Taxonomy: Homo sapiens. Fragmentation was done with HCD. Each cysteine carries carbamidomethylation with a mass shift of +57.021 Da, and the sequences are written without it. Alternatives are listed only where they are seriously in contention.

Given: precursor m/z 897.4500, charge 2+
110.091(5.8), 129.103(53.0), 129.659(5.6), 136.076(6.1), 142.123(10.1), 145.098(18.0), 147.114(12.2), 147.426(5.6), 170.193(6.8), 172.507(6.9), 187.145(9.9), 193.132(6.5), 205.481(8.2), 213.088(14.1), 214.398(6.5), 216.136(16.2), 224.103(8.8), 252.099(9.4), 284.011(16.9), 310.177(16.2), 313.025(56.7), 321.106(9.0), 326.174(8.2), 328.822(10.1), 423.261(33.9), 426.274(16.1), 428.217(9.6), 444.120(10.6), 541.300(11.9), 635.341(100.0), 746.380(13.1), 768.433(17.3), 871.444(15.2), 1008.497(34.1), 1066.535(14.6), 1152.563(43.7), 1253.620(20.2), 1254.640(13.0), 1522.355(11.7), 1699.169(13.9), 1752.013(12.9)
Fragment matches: 147.114 y1+ | 310.177 y2+ | 423.261 y3+ | 635.341 y5+ | 1008.497 y8+ | 1152.563 y10+ | 1253.620 y11+ | 541.300 b4+ | 129.103 y1-H2O+ | 746.380 y6-H2O+ | 213.088 internal-PD | 326.174 internal-PDL | 136.076 imm. Y
Rank 1: (carb)-PMRITSGPFEPDLYK [confident, 99%]
Matched intensity: 51%
Backbone bonds with an ion: 7 of 14
Organism: Homo sapiens